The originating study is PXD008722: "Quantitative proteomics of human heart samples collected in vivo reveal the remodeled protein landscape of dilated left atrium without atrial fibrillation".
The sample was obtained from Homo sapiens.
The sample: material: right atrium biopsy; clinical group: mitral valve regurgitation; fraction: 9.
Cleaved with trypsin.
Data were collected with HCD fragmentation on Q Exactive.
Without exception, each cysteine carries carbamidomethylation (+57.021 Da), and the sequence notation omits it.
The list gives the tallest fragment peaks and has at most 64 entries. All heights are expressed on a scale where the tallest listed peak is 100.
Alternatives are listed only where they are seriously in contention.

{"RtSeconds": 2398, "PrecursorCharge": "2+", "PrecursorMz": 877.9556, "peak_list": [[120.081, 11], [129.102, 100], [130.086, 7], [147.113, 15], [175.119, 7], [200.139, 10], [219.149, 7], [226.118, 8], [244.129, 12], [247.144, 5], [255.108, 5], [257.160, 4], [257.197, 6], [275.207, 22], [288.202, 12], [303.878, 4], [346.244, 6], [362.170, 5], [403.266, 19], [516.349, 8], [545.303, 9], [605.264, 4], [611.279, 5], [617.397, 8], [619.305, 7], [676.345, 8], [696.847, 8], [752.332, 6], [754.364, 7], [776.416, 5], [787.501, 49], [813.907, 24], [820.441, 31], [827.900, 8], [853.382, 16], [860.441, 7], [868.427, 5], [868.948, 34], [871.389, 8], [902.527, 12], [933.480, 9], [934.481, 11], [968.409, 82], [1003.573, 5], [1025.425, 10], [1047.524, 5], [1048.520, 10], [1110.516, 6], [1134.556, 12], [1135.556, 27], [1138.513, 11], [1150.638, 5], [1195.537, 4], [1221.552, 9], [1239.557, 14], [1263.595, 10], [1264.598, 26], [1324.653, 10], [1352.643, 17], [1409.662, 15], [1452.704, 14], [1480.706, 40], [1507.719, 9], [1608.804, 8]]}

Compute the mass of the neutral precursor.
The m/z less the proton mass (1.00728), all multiplied by 2, is 1753.897 Da.

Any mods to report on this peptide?
Yes. To be listed: deamidation on N8.

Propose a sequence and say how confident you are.
DREGFFTN(deam)GLTLGAKK 99%

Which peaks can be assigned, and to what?
147.11 -> y1+ +K, 275.21 -> y2+ +K, 346.24 -> y3+ +A, 403.27 -> y4+ +G, 516.35 -> y5+ +L, 617.40 -> y6+ +T, 787.50 -> y8+ +GL, 902.53 -> y9+ +N(deam), 1003.57 -> y10+ +T, 1150.64 -> y11+ +F, 820.44 -> y15++, 605.26 -> b5+, 752.33 -> b6+ +F, 853.38 -> b7+ +T, 968.41 -> b8+ +N(deam), 1025.43 -> b9+ +G, 1138.51 -> b10+ +L, 1239.56 -> b11+ +T, 1352.64 -> b12+ +L, 1409.66 -> b13+ +G, 1480.71 -> b14+ +A, 1608.80 -> b15+ +K, 129.10 -> y1-H2O+, 130.09 -> y1-NH3+, 257.20 -> y2-H2O+, 255.11 -> b2-NH3+, 1221.55 -> b11-H2O+, 611.28 -> b11-H2O++, 1110.52 -> a10+, 1324.65 -> a12+, 1452.70 -> a14+, 868.95 -> parent-H2O++, 200.14 -> internal AK, 257.16 -> internal GAK, 120.08 -> imm F

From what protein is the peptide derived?
Profilin-2 (PFN2, P35080), residues 55 to 70.